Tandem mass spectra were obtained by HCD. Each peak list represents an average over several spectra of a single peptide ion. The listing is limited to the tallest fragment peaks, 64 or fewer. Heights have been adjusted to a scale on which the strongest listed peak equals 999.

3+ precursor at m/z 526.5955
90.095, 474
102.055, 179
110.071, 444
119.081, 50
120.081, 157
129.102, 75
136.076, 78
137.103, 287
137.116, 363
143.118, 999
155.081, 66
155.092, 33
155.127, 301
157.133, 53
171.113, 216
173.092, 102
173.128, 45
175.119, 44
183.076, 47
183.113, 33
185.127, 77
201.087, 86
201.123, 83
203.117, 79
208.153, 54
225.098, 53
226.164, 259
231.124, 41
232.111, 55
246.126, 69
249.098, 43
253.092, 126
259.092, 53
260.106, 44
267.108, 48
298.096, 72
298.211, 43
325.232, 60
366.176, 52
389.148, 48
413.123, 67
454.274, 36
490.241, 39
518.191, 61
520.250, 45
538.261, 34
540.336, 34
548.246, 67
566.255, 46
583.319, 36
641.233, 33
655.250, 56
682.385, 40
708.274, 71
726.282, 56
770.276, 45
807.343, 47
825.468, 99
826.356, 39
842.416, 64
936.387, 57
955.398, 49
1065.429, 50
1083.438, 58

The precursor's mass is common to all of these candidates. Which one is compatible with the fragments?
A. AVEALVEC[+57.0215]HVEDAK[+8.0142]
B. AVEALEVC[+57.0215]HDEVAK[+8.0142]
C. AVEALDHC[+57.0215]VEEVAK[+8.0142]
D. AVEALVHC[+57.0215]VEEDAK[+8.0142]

Best fit: C
Matched fragment ions of the b and y series: 3 for A, 5 for B, 9 for C and 4 for D.

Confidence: 0.99
Peaks accounted for: immonium E = 102.06; immonium H = 110.07; y1-H2O = 137.12; a2 = 143.12; y1 = 155.13; b2 = 171.11; y2-H2O = 208.15; y2 = 226.16; y3 = 325.23; int(LDH) = 366.18; int(C[+57.0215]VE) = 389.15; int(DHC[+57.0215]) = 413.12; y4 = 454.27; y8^2 = 490.24; int(C[+57.0215]VEE) = 518.19; y5 = 583.32; y6 = 682.39; y7 = 842.42